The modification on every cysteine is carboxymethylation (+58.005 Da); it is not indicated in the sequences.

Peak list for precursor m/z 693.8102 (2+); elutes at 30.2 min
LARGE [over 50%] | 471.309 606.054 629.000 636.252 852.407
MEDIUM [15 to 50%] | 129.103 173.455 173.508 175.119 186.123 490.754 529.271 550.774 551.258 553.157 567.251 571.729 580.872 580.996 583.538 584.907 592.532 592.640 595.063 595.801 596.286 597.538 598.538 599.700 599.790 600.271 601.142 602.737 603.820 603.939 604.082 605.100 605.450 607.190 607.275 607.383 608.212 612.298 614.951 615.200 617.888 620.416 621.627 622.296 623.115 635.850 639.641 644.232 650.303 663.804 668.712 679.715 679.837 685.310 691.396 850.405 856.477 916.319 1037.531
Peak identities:
* 175.119 = y1 +R
* 471.309 = y4 +PAK
* 691.396 = y6 +GY
* 852.407 = y7 +C
* 490.754 = y8++ +K
* 1037.531 = y9 +G
* 650.303 = y11++ +TC
* 916.319 = b8
* 685.310 = precursor-NH3++
Best hit: STCGKCGYPAKR, 0.99
Mods: only the fixed ones
Elemental formula: C56H91N17O20S2
Calculated mass: 1385.6068 Da
Bonds covered: 7 of 11
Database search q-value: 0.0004
Source protein: Large ribosomal subunit protein eL37 (RPL37, P61927)
Residues: 32-43
Organism: Homo sapiens
Neutral mass: 1385.606 Da

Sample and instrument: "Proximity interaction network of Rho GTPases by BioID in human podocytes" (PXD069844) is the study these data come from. Organism(s): Homo sapiens. Conditions of this sample: material: immortalized podocytes, streptavidin pulldown; treatment: BioID bait Rac1; genotype: wild type. Enzyme used for proteolysis: trypsin. Run on Orbitrap Fusion.